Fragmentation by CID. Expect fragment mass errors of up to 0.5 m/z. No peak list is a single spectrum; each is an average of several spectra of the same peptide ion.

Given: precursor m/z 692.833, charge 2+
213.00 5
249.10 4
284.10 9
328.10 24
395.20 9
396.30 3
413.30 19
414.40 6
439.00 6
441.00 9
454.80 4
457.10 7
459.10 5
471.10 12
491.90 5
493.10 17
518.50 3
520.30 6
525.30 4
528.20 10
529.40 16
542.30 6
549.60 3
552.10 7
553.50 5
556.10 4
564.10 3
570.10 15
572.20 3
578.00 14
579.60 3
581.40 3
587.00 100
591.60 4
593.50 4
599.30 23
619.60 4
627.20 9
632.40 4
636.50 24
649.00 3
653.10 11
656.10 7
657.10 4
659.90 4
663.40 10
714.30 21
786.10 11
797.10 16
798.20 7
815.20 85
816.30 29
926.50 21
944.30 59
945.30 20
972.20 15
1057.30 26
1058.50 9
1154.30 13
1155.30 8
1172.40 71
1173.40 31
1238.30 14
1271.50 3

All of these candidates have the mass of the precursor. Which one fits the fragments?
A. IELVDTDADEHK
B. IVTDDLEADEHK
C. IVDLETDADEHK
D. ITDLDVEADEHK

Candidate C.

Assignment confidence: 0.99
Fragment assignments:
  587.00 y10^2
  815.20 y7
  1172.40 y10
  944.30 y8
  1173.40 y10 M+1
  816.30 y7 M+1
  1057.30 y9
  636.50 y11^2
  328.10 b3
  599.30 y5
  714.30 y6
  945.30 y8 M+1
  413.30 a4 or y3
  529.40 y9^2
  972.20 b9
  570.10 b5
  1238.30 b11
  1154.30 y10-18
  653.10 b6-18
  786.10 b7
  528.20 y4
  284.10 y2
  627.20 y11-18^2
  441.00 b4
  1058.50 y9 M+1
  395.20 y3-18
  552.10 b5-18
  542.30 a5
  213.00 b2
  1271.50 y11